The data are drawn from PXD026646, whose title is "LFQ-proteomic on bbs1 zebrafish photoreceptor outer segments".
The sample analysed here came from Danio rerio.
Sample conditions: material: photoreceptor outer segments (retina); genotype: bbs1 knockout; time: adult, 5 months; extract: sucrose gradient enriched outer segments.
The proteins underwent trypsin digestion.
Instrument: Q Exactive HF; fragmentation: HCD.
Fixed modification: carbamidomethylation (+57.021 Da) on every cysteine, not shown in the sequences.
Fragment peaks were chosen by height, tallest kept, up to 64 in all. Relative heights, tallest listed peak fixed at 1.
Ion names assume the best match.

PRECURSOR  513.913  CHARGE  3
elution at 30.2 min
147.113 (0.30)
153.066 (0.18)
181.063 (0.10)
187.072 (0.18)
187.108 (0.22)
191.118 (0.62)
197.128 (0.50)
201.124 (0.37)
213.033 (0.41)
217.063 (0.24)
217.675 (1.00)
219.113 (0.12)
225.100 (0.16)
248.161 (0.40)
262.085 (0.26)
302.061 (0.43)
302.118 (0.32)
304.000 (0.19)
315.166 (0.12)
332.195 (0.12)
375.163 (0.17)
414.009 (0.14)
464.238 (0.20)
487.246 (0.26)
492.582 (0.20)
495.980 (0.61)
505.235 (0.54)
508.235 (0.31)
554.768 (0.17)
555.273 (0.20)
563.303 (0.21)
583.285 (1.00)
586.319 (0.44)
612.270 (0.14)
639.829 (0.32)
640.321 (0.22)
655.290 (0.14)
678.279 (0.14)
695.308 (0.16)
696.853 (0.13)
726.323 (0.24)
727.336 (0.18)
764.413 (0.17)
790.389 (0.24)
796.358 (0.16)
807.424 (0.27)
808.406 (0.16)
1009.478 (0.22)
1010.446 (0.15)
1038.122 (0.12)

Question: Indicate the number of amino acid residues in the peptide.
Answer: 14 amino acid residues.

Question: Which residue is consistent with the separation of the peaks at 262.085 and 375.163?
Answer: The gap equals 113.078 and corresponds to leucine or isoleucine (L/I), which has a residue mass of 113.084.

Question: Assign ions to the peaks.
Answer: 147.113 = y1 +K | 332.195 = y3 +QG | 1009.478 = y9 | 505.235 = y9^2+ | 554.768 = y10^2+ +V | 583.285 = y11^2+ +G | 639.829 = y12^2+ +L | 696.853 = y13^2+ +N | 262.085 = b2 +M[Oxidation]N | 375.163 = b3 +L | 187.108 = y2-NH3 | 315.166 = y3-NH3 | 492.582 = precursor-CH4SO^3+ | 508.235 = precursor-NH3^3+ | 555.273 = y10^2+ M+1

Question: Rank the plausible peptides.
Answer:
  M[Oxidation]NLGVGAYRDDQGK - confident

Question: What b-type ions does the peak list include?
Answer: b2 and b3.